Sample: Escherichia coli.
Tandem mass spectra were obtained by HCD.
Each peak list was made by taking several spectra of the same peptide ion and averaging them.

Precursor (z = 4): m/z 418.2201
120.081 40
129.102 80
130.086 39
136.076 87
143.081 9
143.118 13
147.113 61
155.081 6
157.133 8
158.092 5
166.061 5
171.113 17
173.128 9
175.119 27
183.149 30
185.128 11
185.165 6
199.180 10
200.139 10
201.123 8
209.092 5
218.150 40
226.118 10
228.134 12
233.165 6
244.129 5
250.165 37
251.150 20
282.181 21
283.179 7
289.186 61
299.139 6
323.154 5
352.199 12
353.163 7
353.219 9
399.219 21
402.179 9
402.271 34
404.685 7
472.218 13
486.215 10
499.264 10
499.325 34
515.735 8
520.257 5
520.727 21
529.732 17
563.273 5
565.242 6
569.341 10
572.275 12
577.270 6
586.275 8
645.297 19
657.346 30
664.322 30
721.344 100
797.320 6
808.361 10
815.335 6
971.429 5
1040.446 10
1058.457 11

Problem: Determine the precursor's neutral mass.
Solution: It is 1668.851 Da, since (m/z − 1.00728) × 4 gives that value.

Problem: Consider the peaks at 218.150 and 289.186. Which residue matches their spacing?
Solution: Observed 71.036, residue mass 71.037, matched to alanine (A).

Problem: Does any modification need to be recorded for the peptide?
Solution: No, none to report.

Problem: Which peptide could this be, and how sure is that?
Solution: DKTYHYYSLPLAAK - very strong

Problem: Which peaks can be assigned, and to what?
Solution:
147.113: y1
218.150: y2
289.186: y3
402.271: y4
499.325: y5
250.165: y5²⁺
244.129: b2
645.297: b5
323.154: b5²⁺
808.361: b6
404.685: b6²⁺
971.429: b7
486.215: b7²⁺
1058.457: b8
529.732: b8²⁺
586.275: b9²⁺
129.102: y1-H2O
130.086: y1-NH3
200.139: y2-H2O
201.123: y2-NH3
226.118: b2-H2O
1040.446: b8-H2O
520.727: b8-H2O²⁺
577.270: b9-H2O²⁺
143.081: int. AA
157.133: int. LA-CO
185.128: int. LA
282.181: int. PLA
353.219: int. PLAA
402.179: int. TYH
565.242: int. TYHY
136.076: imm. Y

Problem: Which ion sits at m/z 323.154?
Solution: The signal at m/z 323.154 is annotated b5²⁺: the first 5 residues (DKTYH), charge 2+.

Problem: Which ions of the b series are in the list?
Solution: b2, b5, b6, b7, b8 and b9.